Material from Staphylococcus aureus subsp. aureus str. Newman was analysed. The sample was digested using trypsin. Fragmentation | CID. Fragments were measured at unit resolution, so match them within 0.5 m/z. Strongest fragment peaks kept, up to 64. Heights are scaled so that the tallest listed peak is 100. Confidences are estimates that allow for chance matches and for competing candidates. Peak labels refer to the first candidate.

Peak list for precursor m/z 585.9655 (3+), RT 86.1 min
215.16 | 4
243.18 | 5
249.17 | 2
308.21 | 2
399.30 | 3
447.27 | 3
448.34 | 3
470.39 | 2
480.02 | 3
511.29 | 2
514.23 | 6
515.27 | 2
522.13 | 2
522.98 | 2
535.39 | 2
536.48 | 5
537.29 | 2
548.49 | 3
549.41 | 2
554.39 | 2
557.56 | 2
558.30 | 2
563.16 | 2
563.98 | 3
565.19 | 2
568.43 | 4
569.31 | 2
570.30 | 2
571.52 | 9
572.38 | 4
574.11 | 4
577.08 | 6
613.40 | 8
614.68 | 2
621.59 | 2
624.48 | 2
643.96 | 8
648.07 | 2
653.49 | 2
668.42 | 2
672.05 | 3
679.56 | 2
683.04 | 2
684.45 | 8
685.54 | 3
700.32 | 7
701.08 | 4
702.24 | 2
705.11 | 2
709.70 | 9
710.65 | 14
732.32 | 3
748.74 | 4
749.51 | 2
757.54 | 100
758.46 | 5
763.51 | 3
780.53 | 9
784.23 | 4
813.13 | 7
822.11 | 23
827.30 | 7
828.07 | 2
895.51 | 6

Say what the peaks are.
y12(2+)	757.54
y13(2+)	822.11
y10(2+)	643.96
b2	243.18
a2	215.16
y9(2+)	563.98
y6	763.51

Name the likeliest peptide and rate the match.
LENLC[Carbamidomethyl]SLYDIDK[Label:13C(6)15N(2)]EK[Label:13C(6)15N(2)] (99%)

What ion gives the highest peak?
At m/z 757.54: y12(2+), corresponding to the last 12 residues (NLCSLYDIDKEK), charge 2+.

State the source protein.
Phage exonuclease (NWMN_1922, A0A0H3K9M8), residues 133 to 146.

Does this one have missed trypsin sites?
No, none.

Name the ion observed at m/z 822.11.
m/z 822.11 is assigned as y13(2+), that is, the last 13 residues (ENLCSLYDIDKEK), charge 2+.